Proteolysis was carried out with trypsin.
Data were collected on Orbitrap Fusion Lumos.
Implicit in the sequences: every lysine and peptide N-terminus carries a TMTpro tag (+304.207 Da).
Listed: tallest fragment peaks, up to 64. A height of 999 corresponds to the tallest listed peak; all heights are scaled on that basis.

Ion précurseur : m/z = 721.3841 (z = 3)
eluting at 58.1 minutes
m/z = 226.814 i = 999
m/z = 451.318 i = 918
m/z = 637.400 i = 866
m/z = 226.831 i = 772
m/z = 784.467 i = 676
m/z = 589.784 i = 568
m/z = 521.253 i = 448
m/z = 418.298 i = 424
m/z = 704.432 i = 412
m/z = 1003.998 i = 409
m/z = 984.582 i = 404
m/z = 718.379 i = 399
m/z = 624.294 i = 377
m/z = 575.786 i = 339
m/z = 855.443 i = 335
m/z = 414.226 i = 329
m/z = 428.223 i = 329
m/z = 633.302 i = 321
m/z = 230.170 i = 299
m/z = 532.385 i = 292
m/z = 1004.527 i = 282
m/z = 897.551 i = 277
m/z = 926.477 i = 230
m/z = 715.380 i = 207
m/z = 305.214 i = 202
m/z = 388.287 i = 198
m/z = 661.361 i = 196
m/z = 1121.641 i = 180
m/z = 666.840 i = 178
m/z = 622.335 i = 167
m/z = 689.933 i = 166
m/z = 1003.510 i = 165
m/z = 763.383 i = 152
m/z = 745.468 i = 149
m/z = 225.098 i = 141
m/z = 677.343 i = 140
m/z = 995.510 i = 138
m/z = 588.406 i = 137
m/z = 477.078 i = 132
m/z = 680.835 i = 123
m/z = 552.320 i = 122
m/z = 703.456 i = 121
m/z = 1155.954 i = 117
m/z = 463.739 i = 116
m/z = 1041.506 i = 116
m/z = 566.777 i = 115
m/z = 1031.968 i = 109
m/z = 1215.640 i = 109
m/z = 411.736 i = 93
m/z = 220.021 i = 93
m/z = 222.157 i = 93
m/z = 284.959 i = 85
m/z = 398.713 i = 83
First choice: NNAGGHAN(+0.98)HSLFWK
Match confidence: 0.99
Calculated monoisotopic mass: 2161.1314 Da | Share of listed intensity explained: 52% | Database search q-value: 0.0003
Assignments: 225.098 [internal-HS] | 305.214 [cleaved tag] | 428.223 [b6++] | 451.318 [y1] | 463.739 [b7++] | 521.253 [b8++] | 552.320 [y6-H2O++] | 589.784 [b9++] | 624.294 [b10-H2O++] | 633.302 [b10++] | 637.400 [y2] | 661.361 [b4] | 680.835 [b11-H2O++] | 715.380 [precursor-H2O+++] | 718.379 [b5] | 763.383 [b12++] | 784.467 [y3] | 855.443 [b6] | 897.551 [y4] | 926.477 [b7] | 984.582 [y5] | 1041.506 [b8] | 1121.641 [y6]